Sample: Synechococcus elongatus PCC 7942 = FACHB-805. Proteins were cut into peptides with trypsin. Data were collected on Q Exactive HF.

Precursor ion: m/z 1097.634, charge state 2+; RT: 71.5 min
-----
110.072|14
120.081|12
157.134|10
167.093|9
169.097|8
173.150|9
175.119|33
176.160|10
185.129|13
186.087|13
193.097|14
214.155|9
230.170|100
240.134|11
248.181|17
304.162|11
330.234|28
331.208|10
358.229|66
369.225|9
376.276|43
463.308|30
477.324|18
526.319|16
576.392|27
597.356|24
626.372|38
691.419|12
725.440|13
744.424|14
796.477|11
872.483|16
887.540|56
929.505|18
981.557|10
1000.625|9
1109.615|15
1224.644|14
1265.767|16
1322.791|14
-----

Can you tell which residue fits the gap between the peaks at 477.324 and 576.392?
The match is valine (V): gap 99.068, residue mass 99.068.

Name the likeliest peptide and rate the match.
[+229.1629]-QPAAFQGPPALPVDVTK[+229.1629] (99%)

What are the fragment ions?
230.17	intact tag
358.23	b1
887.54	y6
376.28	y1
330.23	a1
576.39	y3
597.36	b4
477.32	y2
929.51	b7
1265.77	y10
872.48	b6
526.32	b3
744.42	b5
1322.79	y11
185.13	internal-AL
186.09	internal-QG
120.08	imm. F
691.42	y4
240.13	internal-PAA
157.13	internal-AL-CO
1000.63	y7
169.10	internal-PA